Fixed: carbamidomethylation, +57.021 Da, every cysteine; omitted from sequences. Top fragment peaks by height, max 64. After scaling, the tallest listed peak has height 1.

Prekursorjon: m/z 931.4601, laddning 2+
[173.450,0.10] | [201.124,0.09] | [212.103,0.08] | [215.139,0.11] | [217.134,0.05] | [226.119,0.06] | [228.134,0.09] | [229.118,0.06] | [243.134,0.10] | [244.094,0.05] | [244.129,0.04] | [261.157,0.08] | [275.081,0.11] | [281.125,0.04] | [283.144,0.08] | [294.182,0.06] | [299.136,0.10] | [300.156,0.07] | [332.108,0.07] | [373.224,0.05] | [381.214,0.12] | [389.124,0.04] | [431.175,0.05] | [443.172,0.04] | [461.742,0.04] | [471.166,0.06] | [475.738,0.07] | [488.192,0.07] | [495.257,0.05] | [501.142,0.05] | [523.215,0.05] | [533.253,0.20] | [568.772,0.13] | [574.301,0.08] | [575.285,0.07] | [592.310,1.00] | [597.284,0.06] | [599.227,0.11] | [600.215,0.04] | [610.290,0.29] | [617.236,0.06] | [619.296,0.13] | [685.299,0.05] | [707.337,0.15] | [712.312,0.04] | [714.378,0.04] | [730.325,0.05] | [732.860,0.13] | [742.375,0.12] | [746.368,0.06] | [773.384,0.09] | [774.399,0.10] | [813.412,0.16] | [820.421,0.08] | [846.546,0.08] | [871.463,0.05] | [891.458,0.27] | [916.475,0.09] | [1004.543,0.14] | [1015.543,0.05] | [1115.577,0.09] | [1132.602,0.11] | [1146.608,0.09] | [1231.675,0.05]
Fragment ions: 294.18 = y2 +FK, 381.21 = y3 +S, 495.26 = y4 +N, 592.31 = y5 +P, 707.34 = y6 +D, 820.42 = y7 +L, 891.46 = y8 +A, 1004.54 = y9 +I, 1132.60 = y10 +Q, 1231.68 = y11 +V, 243.13 = b2 +IE, 300.16 = b3 +G, 730.33 = b7, 574.30 = y5-H2O, 575.29 = y5-NH3, 1115.58 = y10-NH3, 712.31 = b7-H2O, 215.14 = a2, 201.12 = internal LD-CO, 212.10 = internal PN, 228.13 = internal VQ, 229.12 = internal LD, 244.09 = internal EGG, 275.08 = internal CN, 281.13 = internal PNS-H2O, 299.14 = internal PNS, 389.12 = internal GGCN, 431.18 = internal GCNV
Peptide: IEGGCNVQIALDPNSFK
Match confidence: secure
Next best: none in contention
Elemental formula: C80H128N22O27S; Calculated mass: 1860.9040 Da; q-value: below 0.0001; Protein match: Carbamoyl phosphate synthase large chain (carB, Q8RG86)

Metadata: Origin (species): Fusobacterium nucleatum subsp. nucleatum ATCC 23726. Experimental condition: strain: ATCC 23726; material: cells; genome: NZ_CP028109.1. Digestion of the proteins employed trypsin. Acquisition: HCD on Orbitrap Fusion.